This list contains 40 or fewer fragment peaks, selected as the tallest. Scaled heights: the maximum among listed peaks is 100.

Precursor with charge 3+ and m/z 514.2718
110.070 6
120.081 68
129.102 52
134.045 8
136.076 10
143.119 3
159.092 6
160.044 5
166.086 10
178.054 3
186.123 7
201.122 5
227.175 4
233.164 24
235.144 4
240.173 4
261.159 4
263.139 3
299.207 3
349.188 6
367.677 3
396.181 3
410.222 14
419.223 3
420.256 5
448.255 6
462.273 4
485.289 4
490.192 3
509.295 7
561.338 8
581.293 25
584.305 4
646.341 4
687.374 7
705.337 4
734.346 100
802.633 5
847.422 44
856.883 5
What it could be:
#1 LFRDSDILGKYVD - 99%
Modifications: none
Formula: C70H109N17O22
Precursor error: +0.2 ppm
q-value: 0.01
Taxon: Mus musculus
Precursor neutral mass: 1539.794 Da
Assigned peaks: y1 (134.05) | y5 (581.29) | b2 (261.16) | b6 (734.35) | b6^2+ (367.68) | b7 (847.42) | b11-NH3^2+ (646.34) | a2 (233.16) | int. GK (186.12) | int. IL (227.18) | int. YV-CO (235.14) | int. YV (263.14) | int. LGK (299.21) | int. GKY (349.19) | int. GKYV (448.26) | int. LGKY (462.27) | imm. F (120.08) | imm. Y (136.08)

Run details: The biological material was derived from Mus musculus. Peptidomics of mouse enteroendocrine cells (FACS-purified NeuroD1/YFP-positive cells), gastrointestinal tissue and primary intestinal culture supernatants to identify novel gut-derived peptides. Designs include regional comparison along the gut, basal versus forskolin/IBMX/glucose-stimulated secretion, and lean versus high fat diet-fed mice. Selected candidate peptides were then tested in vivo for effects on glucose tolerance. Digestion protocol: none (no protease). Recorded on Q Exactive.